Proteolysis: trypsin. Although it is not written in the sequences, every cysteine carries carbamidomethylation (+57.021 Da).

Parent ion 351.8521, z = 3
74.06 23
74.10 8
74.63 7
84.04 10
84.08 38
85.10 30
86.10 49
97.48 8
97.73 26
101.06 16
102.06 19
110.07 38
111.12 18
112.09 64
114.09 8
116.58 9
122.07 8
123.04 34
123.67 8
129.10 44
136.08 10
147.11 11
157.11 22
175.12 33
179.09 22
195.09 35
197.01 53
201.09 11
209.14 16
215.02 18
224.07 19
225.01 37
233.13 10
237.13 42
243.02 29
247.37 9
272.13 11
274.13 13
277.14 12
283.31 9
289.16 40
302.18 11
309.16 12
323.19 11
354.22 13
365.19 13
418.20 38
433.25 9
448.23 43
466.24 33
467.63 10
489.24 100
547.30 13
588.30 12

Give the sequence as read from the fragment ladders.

Since the precursor at m/z 351.8521 has charge 3+, its neutral mass is 1052.534 Da.

From the C-terminus, the y series, with water plus one proton (19.018) as its origin:
y1 175.12: +156.10 = R
y2 289.16: +114.04 = N
y3 418.20: +129.04 = E
y4 489.24: +71.04 = A
y5 588.30: +99.06 = V
End of the y ladder to MH+: 465.24 = a gap, not read here

Here is the b series, read from the N-terminus and starting from a proton (1.007):
b2 237.13: +236.12 = a gap that fits H + V (order open)
b? 365.19: +128.06 = a gap that fits Q, or A + G (order open)
b? 466.24: +101.05 = T

Reading, N- to C-terminus: [gap 236.12][gap 128.06]TVAENR (unresolved stretches are given as masses).

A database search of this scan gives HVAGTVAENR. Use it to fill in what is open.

HV accounts for the 236.12 gap (calc. 236.127).
AG accounts for the 128.06 gap (calc. 128.059).
Calculated mass 1052.536 Da; observed 1052.534 Da.

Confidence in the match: almost certain, 99%
Explained peaks:
175.12	y1
289.16	y2
418.20	y3
489.24	y4
588.30	y5
237.13	b2
365.19	b4
466.24	b5
157.11	y1-H2O
272.13	y2-NH3
448.23	b5-H2O
547.30	b6-H2O
209.14	a2
74.06	Imm-T
84.04	Imm-E-H2O
102.06	Imm-E
110.07	Imm-H
112.09	Imm-R-NH3